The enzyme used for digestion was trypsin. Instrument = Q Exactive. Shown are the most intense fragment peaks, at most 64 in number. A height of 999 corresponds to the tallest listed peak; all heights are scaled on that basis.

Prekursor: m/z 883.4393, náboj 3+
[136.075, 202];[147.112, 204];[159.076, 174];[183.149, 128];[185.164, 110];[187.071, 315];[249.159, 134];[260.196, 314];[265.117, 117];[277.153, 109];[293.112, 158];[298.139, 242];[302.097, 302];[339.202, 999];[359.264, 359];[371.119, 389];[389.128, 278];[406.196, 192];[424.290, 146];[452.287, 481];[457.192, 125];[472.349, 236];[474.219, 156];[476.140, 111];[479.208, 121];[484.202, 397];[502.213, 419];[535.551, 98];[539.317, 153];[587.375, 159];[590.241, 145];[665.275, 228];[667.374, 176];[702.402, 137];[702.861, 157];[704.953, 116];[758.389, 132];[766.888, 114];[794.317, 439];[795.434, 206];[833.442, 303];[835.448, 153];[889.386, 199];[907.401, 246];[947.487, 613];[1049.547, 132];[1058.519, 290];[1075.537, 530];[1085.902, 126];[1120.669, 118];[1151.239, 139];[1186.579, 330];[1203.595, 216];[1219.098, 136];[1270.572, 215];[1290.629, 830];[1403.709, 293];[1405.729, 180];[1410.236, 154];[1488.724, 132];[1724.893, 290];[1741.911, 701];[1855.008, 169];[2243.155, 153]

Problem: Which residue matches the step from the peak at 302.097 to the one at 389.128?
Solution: Spacing 87.031 -> serine (S), residue mass 87.032.

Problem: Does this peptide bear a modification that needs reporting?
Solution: No, there is none to report.

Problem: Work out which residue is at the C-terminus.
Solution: K, that is, lysine.

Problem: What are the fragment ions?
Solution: y1 +K at 147.11 | y2 +I at 260.20 | y3 +V at 359.26 | y4 +I at 472.35 | y5 +D at 587.38 | y6 +D at 702.40 | y7 +M at 833.44 | y8 +N at 947.49 | y9 +Q at 1075.54 | y10 +Q at 1203.60 | y11 +S at 1290.63 | y12 +L at 1403.71 | y15 +PLQ at 1741.91 | y16 +I at 1855.01 | b2 +DA at 187.07 | b3 +D at 302.10 | b4 +S at 389.13 | b5 +L at 502.21 | b6 +Y at 665.28 | b7 +E at 794.32 | b8 +I at 907.40 | y9-NH3 at 1058.52 | y10-NH3 at 1186.58 | y15-NH3 at 1724.89 | y19-NH3 at 2243.16 | b4-H2O at 371.12 | b5-H2O at 484.20 | b8-H2O at 889.39 | a2 at 159.08 | a5 at 474.22 | int. LY-CO at 249.16 | int. YE-CO at 265.12 | int. LY at 277.15 | int. YE at 293.11 | int. PLQ at 339.20 | int. LYE at 406.20 | int. IPLQ at 452.29 | int. NMDD at 476.14 | int. DSLY at 479.21 | int. PLQLS at 539.32 | int. PLQLSQ at 667.37 | Imm-Y at 136.08

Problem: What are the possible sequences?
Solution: {"DADSLYEIPLQLSQQNMDDIVIK": 0.99}

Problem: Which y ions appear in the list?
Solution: y1, y2, y3, y4, y5, y6, y7, y8, y9, y10, y11, y12, y15 and y16.

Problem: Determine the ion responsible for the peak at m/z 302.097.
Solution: At m/z 302.097: b3, corresponding to the first 3 residues (DAD), charge 1+.

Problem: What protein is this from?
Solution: CTP synthase (pyrG, P65923), residues 241 to 263.

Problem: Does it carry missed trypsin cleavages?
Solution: None.